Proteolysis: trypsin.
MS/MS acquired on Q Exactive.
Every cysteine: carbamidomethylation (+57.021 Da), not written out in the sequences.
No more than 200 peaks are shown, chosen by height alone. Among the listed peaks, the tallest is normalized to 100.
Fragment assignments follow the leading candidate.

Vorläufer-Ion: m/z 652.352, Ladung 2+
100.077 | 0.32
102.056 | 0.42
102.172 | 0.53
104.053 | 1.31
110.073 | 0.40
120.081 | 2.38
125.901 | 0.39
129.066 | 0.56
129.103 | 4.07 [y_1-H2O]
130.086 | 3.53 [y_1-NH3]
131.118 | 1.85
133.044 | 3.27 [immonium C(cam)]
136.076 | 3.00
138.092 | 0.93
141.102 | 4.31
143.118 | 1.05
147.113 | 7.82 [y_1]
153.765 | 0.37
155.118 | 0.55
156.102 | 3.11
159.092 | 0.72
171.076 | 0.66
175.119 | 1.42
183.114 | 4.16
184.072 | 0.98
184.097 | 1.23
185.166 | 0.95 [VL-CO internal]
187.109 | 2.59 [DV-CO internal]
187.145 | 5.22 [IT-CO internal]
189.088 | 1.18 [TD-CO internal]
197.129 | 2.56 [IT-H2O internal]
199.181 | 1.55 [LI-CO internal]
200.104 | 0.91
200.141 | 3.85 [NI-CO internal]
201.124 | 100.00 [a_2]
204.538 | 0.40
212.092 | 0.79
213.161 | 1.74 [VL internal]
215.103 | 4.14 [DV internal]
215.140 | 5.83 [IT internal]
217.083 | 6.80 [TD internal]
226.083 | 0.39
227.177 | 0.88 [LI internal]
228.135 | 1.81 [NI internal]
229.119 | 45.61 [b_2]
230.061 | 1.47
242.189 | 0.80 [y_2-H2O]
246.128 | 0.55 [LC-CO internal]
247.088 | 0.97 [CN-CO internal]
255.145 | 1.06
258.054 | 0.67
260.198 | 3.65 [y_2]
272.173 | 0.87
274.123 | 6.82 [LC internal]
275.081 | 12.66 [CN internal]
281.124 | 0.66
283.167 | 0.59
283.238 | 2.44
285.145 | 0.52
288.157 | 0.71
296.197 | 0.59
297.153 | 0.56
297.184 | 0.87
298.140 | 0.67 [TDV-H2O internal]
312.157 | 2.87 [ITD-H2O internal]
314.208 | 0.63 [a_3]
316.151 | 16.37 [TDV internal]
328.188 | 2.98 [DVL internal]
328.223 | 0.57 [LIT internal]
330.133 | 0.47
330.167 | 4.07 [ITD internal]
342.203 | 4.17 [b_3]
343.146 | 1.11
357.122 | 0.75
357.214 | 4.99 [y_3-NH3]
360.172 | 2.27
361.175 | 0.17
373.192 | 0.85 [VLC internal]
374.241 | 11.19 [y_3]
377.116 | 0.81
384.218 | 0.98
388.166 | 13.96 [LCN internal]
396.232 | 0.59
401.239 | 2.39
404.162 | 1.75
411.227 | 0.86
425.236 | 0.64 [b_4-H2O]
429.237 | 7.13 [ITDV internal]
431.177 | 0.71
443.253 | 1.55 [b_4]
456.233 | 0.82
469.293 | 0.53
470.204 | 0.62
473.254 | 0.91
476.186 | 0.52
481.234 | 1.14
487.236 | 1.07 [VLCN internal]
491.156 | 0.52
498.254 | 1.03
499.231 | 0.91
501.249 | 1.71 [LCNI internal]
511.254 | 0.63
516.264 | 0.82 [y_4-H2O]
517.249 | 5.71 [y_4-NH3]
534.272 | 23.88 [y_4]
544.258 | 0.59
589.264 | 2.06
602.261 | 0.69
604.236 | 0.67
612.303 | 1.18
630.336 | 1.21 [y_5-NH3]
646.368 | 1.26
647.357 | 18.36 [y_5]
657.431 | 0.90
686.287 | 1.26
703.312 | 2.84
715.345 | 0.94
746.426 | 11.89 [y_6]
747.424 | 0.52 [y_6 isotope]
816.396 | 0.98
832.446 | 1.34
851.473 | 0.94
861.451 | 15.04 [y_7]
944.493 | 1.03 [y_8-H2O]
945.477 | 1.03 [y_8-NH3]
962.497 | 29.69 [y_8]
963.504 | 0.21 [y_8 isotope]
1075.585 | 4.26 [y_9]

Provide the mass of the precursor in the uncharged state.
By the relation M = (m/z − 1.00728) × 2, M is 1302.689 Da.

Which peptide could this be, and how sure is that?
DLITDVLCNIK [99%]

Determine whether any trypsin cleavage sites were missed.
No, none.